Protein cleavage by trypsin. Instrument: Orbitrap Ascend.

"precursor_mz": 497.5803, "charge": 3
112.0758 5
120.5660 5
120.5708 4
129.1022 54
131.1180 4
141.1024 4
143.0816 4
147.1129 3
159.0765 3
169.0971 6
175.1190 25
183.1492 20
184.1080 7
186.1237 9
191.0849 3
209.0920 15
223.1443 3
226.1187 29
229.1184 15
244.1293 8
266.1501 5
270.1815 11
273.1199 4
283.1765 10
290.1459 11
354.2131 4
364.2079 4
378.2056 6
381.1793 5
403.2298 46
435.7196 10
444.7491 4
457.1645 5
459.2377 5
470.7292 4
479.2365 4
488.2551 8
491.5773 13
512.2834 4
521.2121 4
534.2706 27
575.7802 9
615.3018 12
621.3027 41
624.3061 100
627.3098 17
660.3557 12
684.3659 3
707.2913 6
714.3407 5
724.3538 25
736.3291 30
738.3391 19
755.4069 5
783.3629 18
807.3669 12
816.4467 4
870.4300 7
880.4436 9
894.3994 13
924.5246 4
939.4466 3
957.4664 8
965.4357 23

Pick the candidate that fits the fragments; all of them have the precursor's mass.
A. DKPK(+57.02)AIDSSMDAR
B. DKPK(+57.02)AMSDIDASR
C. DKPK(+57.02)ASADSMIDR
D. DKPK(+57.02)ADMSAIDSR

The answer is C. Matches among the b and y ions: 6 for A, 7 for B, 19 for C and 7 for D.

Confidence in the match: strong
Peak annotations:
  175.1190 y1
  290.1459 y2
  403.2298 y3
  534.2706 y4
  621.3027 y5
  736.3291 y6
  807.3669 y7
  894.3994 y8
  965.4357 y9
  575.7802 y10++
  624.3061 y11++
  459.2377 y12+++
  244.1293 b2
  684.3659 b6
  755.4069 b7
  378.2056 b7++
  870.4300 b8
  435.7196 b8++
  957.4664 b9
  479.2365 b9++
  273.1199 y2-NH3
  615.3018 y11-H2O++
  226.1187 b2-H2O
  939.4466 b9-H2O
  491.5773 precursor-H2O+++
  159.0765 internal AS
  229.1184 internal ID
  283.1765 internal PK(+57.02)
  354.2131 internal PK(+57.02)A
  512.2834 internal PK(+57.02)ASA
  627.3098 internal PK(+57.02)ASAD